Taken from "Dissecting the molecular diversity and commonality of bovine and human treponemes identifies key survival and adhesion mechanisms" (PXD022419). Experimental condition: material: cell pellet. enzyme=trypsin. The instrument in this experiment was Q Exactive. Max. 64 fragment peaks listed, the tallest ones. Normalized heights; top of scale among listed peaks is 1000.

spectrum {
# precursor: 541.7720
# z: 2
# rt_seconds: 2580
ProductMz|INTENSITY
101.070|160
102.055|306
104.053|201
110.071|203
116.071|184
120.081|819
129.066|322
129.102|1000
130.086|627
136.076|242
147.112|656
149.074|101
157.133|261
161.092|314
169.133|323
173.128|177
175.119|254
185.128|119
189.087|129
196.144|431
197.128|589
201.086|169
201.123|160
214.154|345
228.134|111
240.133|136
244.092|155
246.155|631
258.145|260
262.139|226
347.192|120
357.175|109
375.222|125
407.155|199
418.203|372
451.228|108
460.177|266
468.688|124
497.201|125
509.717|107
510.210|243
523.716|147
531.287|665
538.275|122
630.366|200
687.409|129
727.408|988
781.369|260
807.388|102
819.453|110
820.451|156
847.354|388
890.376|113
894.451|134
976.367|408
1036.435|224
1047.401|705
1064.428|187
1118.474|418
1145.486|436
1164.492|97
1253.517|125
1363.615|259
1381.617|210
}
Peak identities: y1-H2O = 129.102, y1 = 147.112, y1-NH3 = 130.086, a2 = 161.092, immonium E = 102.055, y6 = 781.369, immonium Y = 136.076, y2 = 262.139, y7 = 894.451, b2 = 189.087, y3 = 375.222
Best hit: TSLNEYIDK (90%)
Elemental formula: C47H75N11O18
Theoretical neutral mass: 1081.5292 Da
Mass error: +0.3 ppm
Explained intensity: 22%
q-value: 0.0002
From protein: Uncharacterized protein (HMPREF9195_01048, A0AA87TFA0)
Position in protein: 212-220
Order taken from the database: T1-S2, N4-Y6